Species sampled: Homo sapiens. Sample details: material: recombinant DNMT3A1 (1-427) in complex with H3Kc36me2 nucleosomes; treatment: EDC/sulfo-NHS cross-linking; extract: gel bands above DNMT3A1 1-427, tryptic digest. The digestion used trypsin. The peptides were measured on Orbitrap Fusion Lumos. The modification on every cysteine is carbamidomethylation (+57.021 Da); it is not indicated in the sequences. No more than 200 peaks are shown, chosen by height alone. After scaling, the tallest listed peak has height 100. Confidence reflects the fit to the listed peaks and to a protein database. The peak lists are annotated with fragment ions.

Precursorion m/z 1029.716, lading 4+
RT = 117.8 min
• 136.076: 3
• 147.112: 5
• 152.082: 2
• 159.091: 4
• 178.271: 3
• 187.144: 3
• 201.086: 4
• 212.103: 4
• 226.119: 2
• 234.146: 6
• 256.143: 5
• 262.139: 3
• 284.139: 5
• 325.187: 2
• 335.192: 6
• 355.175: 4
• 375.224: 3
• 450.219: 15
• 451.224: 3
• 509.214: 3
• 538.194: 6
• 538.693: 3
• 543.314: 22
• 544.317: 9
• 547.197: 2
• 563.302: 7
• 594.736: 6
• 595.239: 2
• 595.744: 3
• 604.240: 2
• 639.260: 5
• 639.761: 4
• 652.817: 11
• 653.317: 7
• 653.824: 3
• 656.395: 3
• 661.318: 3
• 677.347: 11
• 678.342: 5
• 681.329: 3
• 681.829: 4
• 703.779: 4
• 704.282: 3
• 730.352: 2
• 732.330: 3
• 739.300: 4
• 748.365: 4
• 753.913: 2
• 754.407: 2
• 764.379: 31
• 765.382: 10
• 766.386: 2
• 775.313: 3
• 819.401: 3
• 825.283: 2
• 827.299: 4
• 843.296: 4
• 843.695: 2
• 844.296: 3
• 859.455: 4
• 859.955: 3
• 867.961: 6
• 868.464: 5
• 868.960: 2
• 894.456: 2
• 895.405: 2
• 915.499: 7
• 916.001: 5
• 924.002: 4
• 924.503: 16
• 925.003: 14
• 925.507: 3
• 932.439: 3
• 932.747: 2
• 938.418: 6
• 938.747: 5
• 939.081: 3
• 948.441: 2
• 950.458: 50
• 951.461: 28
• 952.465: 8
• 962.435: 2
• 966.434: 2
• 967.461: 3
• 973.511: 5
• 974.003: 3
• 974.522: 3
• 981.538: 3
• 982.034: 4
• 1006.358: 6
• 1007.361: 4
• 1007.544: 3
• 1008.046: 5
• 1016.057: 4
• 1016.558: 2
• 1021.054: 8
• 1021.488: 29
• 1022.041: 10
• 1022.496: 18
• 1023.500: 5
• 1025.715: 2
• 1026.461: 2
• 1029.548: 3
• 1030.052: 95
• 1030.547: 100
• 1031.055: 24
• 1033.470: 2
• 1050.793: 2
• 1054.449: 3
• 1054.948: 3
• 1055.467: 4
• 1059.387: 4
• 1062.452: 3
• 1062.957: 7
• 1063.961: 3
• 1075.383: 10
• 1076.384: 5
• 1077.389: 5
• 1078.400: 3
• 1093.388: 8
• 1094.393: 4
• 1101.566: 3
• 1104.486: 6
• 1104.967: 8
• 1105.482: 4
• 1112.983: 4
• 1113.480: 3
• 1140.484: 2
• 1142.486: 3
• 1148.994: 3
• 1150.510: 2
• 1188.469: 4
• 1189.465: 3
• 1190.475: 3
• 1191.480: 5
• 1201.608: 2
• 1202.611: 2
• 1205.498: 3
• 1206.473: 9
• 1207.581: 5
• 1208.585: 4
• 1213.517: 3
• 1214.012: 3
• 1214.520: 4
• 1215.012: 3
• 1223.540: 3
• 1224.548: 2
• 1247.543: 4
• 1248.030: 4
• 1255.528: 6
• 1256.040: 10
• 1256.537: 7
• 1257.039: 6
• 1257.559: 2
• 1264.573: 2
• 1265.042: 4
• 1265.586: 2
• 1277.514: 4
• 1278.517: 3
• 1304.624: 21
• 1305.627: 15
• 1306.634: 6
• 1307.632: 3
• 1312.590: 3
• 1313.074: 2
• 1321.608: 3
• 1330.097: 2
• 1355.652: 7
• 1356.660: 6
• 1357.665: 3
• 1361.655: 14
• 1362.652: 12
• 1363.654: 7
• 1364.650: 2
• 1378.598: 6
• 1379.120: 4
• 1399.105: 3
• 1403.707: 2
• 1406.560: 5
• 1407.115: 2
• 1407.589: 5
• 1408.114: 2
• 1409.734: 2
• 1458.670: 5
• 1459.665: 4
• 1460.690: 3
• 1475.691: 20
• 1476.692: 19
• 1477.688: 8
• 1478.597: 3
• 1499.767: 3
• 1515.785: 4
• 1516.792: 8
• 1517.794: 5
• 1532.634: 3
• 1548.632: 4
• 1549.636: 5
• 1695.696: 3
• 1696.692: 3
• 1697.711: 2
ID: no confident match